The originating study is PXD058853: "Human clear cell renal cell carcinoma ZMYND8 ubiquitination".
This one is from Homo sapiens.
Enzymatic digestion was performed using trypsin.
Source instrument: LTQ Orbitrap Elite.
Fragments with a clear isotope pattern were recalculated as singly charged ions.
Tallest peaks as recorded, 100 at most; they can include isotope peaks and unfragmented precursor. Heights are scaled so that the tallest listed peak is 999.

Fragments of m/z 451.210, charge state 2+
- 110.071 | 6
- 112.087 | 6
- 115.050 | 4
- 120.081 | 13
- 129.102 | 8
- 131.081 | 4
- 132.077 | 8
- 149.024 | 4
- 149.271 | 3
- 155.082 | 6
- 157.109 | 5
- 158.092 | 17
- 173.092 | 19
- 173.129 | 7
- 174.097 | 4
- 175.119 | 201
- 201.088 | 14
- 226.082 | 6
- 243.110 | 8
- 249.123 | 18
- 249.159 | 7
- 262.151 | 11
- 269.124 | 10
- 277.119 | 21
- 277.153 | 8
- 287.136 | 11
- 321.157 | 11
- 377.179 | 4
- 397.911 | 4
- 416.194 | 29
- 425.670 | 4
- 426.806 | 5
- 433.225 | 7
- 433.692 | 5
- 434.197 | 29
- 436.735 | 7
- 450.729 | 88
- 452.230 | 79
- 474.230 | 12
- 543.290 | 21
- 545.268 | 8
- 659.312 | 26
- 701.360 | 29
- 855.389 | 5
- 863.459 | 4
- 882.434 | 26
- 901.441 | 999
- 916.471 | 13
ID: NQNAPDSR, 98%
PTMs: none
Molecular formula: C34H56N14O15
Calculated monoisotopic mass: 900.4050 Da
Share of listed intensity explained: 17%
Bond coverage: 6 of 7
Protein match: Regulator of nonsense transcripts 2 (UPF2, Q9HAU5)
Organism: Homo sapiens
Assigned peaks: 175.12 y1, 262.15 y2, 377.18 y3, 474.23 y4, 545.27 y5, 659.31 y6, 243.11 b2, 157.11 y1-18, 158.09 y1-17, 321.16 y6-18^2, 226.08 b2-17, 112.09 imm. R-17